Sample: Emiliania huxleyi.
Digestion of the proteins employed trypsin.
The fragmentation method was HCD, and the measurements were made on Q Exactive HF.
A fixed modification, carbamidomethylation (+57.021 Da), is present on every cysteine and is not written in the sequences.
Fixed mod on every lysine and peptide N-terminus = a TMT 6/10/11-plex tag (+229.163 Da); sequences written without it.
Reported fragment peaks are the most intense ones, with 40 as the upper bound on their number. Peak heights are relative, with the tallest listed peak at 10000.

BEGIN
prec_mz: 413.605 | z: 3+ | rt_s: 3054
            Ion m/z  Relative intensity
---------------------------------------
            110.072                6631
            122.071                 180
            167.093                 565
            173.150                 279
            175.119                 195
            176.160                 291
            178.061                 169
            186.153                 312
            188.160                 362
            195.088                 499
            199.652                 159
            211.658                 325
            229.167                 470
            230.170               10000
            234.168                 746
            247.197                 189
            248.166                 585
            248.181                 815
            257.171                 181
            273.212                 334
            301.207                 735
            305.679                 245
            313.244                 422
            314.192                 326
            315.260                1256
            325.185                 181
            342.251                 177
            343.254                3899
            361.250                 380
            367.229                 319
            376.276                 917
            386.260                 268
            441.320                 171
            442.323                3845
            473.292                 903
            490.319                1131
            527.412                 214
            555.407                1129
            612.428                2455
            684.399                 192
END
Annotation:
  490.319 y2+ +KN
  314.192 y3++ +H
  684.399 y4+ +G
  343.254 b1+ +L
  442.323 b2+ +V
  555.407 b3+ +I
  612.428 b4+ +G
  473.292 y2-NH3+
  305.679 y3-NH3++
  315.260 a1+
  527.412 a3+
  167.093 internal-GH-CO
  195.088 internal-GH
  110.072 imm. H
  230.170 tag ion
Suggested sequence: LVIGHKN, probability 98%
Modified residues: only the fixed ones | Elemental formula: C51[13C]8H101N13[15N]2O13 | Share of listed intensity explained: 78% | Cleavages seen: 5 of 6 | Protein's organism: Emiliania huxleyi | Neutral mass: 1237.793 Da | Residues the ladder does not order: K6-N7